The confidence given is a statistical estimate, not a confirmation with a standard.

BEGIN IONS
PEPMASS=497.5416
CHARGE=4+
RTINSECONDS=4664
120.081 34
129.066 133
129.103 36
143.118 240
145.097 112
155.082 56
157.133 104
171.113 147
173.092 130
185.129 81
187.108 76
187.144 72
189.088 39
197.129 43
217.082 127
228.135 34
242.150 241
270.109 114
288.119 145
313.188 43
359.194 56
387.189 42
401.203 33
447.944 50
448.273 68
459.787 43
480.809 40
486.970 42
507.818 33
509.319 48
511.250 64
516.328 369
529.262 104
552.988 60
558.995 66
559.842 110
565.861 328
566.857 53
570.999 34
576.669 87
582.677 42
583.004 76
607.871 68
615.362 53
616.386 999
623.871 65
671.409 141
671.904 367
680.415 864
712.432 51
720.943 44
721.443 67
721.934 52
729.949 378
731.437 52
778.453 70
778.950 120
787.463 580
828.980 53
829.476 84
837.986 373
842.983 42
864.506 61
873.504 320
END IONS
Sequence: AGLATDVQTVAQRLKFRL
Estimated probability: 99%
Lower-ranked matches: none found
Chemical formula: C88H151N27O25
Theoretical neutral mass: 1986.1374 Da
Mass error: -0.1 ppm
Matched intensity: 86%
Cleavages seen: 10 of 17
Protein match: Proteasome subunit beta type-3 (PSMB3, P49720)
Protein's organism: Homo sapiens
Measured neutral mass: 1986.137 Da
Labelled peaks: y7++ (480.81), y8++ (516.33), y9++ (565.86), y10++ (616.39), y11++ (680.42), y12++ (729.95), y12+++ (486.97), y13++ (787.46), y14++ (837.99), y14+++ (559.00), y15++ (873.50), y15+++ (582.68), b2 (129.07), b3 (242.15), b4 (313.19), b6 (529.26), y8-NH3++ (507.82), y10-NH3++ (607.87), y11-H2O++ (671.41), y11-NH3++ (671.90), y12-H2O++ (720.94), y12-NH3++ (721.44), y13-H2O++ (778.45), y13-NH3++ (778.95), y14-H2O++ (828.98), y14-NH3++ (829.48), y15-H2O++ (864.51), b6-H2O (511.25), internal GL-CO (143.12), internal AT-CO (145.10), internal AT-H2O (155.08), internal LA-CO (157.13), internal GL (171.11), internal AT (173.09), internal LA (185.13), internal TD-CO (189.09), internal TD (217.08), internal VQ (228.14), internal ATD-H2O (270.11), internal ATD (288.12), internal ATDV (387.19), internal LATD (401.20), imm. F (120.08)

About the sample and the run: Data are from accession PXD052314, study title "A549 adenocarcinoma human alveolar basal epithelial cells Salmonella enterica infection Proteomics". Organisms in this study: Escherichia coli and Homo sapiens. Protease digestion: not performed. Measured on Orbitrap Exploris 480 (HCD).